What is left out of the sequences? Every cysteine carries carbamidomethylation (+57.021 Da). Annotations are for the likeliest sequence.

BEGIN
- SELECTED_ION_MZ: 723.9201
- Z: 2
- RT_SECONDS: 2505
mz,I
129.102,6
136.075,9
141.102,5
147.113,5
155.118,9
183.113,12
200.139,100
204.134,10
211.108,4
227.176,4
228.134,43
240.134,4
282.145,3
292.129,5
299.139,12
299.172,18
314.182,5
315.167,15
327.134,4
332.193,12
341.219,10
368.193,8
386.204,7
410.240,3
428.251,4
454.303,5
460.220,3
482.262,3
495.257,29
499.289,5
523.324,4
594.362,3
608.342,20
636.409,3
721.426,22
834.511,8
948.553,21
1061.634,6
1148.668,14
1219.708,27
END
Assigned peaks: {"y1": 147.113, "y2": 204.134, "y3": 332.193, "y4": 495.257, "y5": 608.342, "y6": 721.426, "y7": 834.511, "y8": 948.553, "y9": 1061.634, "y10": 1148.668, "y11": 1219.708, "b2": 228.134, "b3": 299.172, "b4": 386.204, "b5": 499.289, "y1-18": 129.102, "y3-18": 314.182, "y3-17": 315.167, "b2-17": 211.108, "b3-17": 282.145, "b4-18": 368.193, "b5-17": 482.262, "a2": 200.139, "IL internal": 227.176, "YQ internal": 292.129, "LNI internal": 341.219, "SLNI internal": 428.251, "LNIL internal": 454.303, "immonium Y": 136.075}
Top hit: NIASLNILLYQGK
Confidence: very strong
Next best: nothing close
Modified residues: none
Precursor mass error: +1.0 ppm
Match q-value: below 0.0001
Source protein: Uncharacterized protein (Fjoh_2068, A5FI74)
Organism: Flavobacterium johnsoniae
Stretches of unproven order: N1-I2

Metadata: The sample was taken from Flavobacterium johnsoniae UW101. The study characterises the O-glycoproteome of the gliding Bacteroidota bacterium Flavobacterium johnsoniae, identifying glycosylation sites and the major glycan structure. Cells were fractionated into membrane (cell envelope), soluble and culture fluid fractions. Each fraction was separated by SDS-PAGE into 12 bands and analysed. Recorded for this sample: strain: UW101; extract: SDS-PAGE gel bands, trypsin digest. Peptides were generated by digestion with trypsin. Data acquired on Orbitrap Fusion Lumos.